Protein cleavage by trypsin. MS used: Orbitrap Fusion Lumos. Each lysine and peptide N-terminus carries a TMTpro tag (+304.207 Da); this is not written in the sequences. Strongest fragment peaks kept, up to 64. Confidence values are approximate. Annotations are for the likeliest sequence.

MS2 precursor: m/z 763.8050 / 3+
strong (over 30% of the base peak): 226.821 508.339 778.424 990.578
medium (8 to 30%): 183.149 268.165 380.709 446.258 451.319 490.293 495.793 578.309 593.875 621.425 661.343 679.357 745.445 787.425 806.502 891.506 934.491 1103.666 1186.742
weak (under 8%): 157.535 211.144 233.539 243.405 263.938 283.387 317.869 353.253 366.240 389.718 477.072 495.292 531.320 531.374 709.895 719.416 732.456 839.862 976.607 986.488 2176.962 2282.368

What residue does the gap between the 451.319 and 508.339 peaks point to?
The spacing of 57.020 matches glycine (G), whose residue mass is 57.021.

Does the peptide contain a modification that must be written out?
Yes. Modification(s): deamidation on N3.

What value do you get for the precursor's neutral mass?
2288.393 Da, where the mass equals 3 times (m/z − 1.00728).

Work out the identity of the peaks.
* 183.149 = int LP-CO
* 211.144 = int LP
* 268.165 = int PIG
* 451.319 = y1
* 508.339 = y2
* 578.309 = b3
* 593.875 = y9(2+)
* 621.425 = y3
* 661.343 = b4-H2O
* 679.357 = b4
* 732.456 = y4-NH3
* 778.424 = b5
* 806.502 = y5
* 891.506 = b6
* 976.607 = y7
* 990.578 = b7
* 1103.666 = b8
* 1186.742 = y9

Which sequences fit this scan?
GTN(+0.98)TVIVLPIGIGQLGK
Confidence: 95%

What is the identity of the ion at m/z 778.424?
The peak at m/z 778.424 belongs to b5, i.e. the first 5 residues (GTNTV), charge 1+.

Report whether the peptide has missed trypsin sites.
No missed sites.

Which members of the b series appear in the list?
b3, b4, b5, b6, b7 and b8.